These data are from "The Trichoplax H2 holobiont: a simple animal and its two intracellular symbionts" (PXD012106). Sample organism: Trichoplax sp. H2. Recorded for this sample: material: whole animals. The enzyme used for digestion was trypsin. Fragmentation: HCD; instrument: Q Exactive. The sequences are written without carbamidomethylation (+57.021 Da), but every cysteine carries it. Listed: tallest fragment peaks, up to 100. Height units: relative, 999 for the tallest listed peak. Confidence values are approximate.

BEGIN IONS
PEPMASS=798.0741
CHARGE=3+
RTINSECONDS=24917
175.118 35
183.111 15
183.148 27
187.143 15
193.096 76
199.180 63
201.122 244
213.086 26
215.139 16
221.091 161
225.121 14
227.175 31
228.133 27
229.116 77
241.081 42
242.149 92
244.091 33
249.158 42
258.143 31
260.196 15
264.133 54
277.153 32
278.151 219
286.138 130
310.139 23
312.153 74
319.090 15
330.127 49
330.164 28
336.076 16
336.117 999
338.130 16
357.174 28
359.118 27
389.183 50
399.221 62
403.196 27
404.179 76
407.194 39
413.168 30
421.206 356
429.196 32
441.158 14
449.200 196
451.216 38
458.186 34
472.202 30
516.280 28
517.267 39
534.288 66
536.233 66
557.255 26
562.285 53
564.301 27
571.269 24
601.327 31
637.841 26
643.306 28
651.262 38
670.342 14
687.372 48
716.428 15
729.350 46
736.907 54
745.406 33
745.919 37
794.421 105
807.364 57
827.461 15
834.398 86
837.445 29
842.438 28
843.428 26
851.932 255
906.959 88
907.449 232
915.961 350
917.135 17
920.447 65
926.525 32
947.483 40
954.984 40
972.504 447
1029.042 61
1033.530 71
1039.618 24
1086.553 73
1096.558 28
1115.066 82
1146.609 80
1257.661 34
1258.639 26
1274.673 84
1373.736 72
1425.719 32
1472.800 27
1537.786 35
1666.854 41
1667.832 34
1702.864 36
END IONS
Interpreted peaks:
- 336.117: b(3)
- 972.504: y(16)^2
- 421.206: a(4)
- 915.961: y(15)^2
- 851.932: y(14)^2
- 201.122: internal-DI-28
- 907.449: y(15)-17^2
- 278.151: y(2)
- 449.200: b(4)
- 221.091: b(2)
- 286.138: internal-GDI
- 794.421: y(13)^2
- 242.149: internal-LQ
- 906.959: y(15)-18^2
- 1274.673: y(10)
- 1115.066: y(19)^2
- 1146.609: y(9)
- 229.116: internal-DI
- 193.096: a(2)
- 404.179: y(6)^2
- 1086.553: y(18)^2
- 1373.736: y(11)
- 1033.530: y(8)
- 536.233: y(4)
- 534.288: a(5)
- 920.447: y(7)
- 199.180: internal-IL-28
- 399.221: internal-GDIL
- 1029.042: y(17)^2
- 807.364: y(6)
- 736.907: y(12)^2
- 562.285: b(5)
- 389.183: y(3)-18
- 330.127: internal-DDV
- 687.372: y(11)^2
- 407.194: y(3)
- 517.267: y(8)^2
- 651.262: y(5)
- 1702.864: y(14)
- 458.186: internal-QDDV
- 244.091: internal-QD
- 429.196: internal-DDVV
- 227.175: internal-IL
- 472.202: internal-LQDD
- 357.174: internal-LQD
- 1472.800: y(12)
- 228.133: internal-VQ
- 359.118: internal-QDD
- 637.841: y(10)^2
- 843.428: y(14)-17^2
Best match: YGDILQDDVVQLLLRDEEMK
How sure: near certain
Mods: none; Chemical formula: C104H170N26O36S; Precursor error: +0.5 ppm; Cleavages seen: 18 of 19; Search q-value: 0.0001; Protein match: Methyltransferase domain-containing protein (TRIADDRAFT_61334, B3SAP7); Protein positions: 133-152; Neutral mass: 2391.200 Da; Stretches of unproven order: M19-K20